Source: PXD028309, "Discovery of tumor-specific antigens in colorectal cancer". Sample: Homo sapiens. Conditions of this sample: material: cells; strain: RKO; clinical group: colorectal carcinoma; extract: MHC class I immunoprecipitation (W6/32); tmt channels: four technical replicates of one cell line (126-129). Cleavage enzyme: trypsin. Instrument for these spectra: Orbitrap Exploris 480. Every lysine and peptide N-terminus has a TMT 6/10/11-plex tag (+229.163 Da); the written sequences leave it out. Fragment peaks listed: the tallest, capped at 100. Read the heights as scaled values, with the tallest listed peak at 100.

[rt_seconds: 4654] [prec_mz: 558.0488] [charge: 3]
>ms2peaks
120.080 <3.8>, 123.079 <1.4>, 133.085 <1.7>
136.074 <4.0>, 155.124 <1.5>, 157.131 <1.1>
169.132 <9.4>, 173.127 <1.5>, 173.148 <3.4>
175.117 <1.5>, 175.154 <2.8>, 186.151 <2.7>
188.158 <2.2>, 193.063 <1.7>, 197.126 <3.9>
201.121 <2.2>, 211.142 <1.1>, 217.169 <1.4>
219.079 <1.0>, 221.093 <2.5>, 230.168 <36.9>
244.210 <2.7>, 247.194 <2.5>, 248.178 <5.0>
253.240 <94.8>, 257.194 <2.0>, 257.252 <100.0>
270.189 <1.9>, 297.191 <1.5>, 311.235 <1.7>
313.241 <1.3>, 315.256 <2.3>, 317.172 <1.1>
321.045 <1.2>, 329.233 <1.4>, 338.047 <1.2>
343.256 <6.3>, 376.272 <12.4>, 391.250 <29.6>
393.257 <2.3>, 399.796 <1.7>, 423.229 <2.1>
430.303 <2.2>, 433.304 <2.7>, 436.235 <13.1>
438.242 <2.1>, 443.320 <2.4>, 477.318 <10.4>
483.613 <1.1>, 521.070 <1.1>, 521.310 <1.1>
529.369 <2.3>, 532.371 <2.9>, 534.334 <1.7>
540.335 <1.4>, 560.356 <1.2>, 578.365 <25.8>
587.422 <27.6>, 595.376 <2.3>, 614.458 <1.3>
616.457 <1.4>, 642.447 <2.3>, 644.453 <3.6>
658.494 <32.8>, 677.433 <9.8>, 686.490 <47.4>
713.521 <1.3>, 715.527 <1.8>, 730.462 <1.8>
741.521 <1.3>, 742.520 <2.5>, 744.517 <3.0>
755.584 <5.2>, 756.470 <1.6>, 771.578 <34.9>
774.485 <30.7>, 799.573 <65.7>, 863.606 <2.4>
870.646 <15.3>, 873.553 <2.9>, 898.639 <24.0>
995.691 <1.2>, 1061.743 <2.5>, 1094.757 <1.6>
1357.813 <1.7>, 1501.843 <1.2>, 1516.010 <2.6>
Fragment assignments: 376.272 = y1 +K, 477.318 = y2 +T, 578.365 = y3 +T, 677.433 = y4 +V, 774.485 = y5 +P, 873.553 = y6 +V, 587.422 = b1 +K, 686.490 = b2 +V, 799.573 = b3 +L, 898.639 = b4 +V, 995.691 = b5 +P, 1094.757 = b6 +V, 560.356 = y3-H2O, 756.470 = y5-H2O, 658.494 = a2, 771.578 = a3, 870.646 = a4, 169.132 = int(VP-CO), 173.127 = int(VT-CO), 197.126 = int(VP), 201.121 = int(VT), 230.168 = intact tag
ID: KVLVPVTTK
ID confidence: 99%
Close rivals: none
Chemical formula: C70[13C]12H145N14[15N]3O18; Monoisotopic mass: 1671.1267 Da; Bonds covered: 8 of 8; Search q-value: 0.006; Measured neutral mass: 1671.125 Da; Stretches of unproven order: none